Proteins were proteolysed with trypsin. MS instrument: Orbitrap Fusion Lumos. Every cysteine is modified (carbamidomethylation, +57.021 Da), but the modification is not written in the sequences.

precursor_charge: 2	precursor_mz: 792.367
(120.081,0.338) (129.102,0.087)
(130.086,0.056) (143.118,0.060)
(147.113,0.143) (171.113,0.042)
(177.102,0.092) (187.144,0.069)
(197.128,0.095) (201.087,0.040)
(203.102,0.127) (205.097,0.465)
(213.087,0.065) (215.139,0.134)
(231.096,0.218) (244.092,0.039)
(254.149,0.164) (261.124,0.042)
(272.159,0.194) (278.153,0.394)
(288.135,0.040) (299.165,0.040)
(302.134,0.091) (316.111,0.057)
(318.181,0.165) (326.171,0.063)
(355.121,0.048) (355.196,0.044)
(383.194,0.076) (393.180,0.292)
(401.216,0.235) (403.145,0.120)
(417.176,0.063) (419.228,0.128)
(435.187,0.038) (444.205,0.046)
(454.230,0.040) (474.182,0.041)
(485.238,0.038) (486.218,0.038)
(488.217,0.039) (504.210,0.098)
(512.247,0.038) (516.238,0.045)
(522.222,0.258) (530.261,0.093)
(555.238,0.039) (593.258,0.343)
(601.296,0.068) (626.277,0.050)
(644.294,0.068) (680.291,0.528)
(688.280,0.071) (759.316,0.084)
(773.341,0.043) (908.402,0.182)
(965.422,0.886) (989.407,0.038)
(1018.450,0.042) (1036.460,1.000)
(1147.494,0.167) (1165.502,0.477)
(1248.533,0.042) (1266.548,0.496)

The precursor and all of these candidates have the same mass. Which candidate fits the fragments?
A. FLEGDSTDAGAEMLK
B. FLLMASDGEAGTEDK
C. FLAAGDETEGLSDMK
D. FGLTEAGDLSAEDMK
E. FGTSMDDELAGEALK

Choose D, FGLTEAGDLSAEDMK. A count of matched b and y ions gives 1 for A, 1 for B, 3 for C, 14 for D and 3 for E.

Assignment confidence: 99%
Peak labels:
y(1) +K	147.113
y(2) +M	278.153
y(3) +D	393.180
y(4) +E	522.222
y(5) +A	593.258
y(6) +S	680.291
y(8) +DL	908.402
y(9) +G	965.422
y(10) +A	1036.460
y(11) +E	1165.502
y(12) +T	1266.548
b(2) +FG	205.097
b(3) +L	318.181
b(4) +T	419.228
y(1)-H2O	129.102
y(1)-NH3	130.086
y(2)-NH3	261.124
y(4)-H2O	504.210
y(10)-H2O	1018.450
y(11)-H2O	1147.494
y(12)-H2O	1248.533
b(4)-H2O	401.216
b(5)-H2O	530.261
b(6)-H2O	601.296
b(8)-H2O	773.341
a(2)	177.102
int(GL-CO)	143.118
int(GL)	171.113
int(LT-CO)	187.144
int(LT-H2O)	197.128
int(EA)	201.087
int(TE-CO)	203.102
int(TE-H2O)	213.087
int(LT)	215.139
int(TE)	231.096
int(AGD)	244.092
int(GLT-H2O)	254.149
int(GLT)	272.159
int(TEA)	302.134
int(AED)	316.111
int(SAED)	403.145
Imm-F	120.081